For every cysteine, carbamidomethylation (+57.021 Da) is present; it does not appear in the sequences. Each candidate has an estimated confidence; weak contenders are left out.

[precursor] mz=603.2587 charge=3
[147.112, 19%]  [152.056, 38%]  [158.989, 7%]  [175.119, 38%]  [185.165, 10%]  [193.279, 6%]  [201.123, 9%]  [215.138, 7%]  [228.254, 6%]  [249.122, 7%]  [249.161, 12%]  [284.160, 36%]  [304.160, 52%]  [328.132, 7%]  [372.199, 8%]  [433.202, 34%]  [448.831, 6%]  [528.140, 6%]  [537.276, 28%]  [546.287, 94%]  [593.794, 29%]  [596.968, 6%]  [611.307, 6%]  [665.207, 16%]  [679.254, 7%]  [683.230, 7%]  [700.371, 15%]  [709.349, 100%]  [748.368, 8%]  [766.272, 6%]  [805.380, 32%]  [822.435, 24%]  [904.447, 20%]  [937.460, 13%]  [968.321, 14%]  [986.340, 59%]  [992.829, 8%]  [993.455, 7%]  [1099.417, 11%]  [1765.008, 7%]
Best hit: EHN(deam)GEDTSDLYLEER 0.90
Molecular formula: C74H110N20O33
Precursor mass error: -0.1 ppm
Explained intensity: 54%
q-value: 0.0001
Protein: Importin N-terminal domain-containing protein (xpo-1, Q23089)
Taxon: Caenorhabditis elegans
Order taken from the database: E1-D6, T7-S8
Labelled peaks: 175.119 -> y1; 304.160 -> y2; 433.202 -> y3; 546.287 -> y4; 683.230 -> b6; 709.349 -> y5; 822.435 -> y6; 937.460 -> y7; 968.321 -> b9-H2O; 986.340 -> b9; 1099.417 -> b10

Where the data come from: Sample organism: Caenorhabditis elegans. Recorded for this sample: material: whole worm lysate, RNA bait pulldown; time: gravid adult; medium: NGM plates with E. coli HB101. Cleavage enzyme: trypsin. These spectra were measured on Q Exactive. Fragment m/z values are singly charged equivalents where a charge could be assigned, and as recorded otherwise.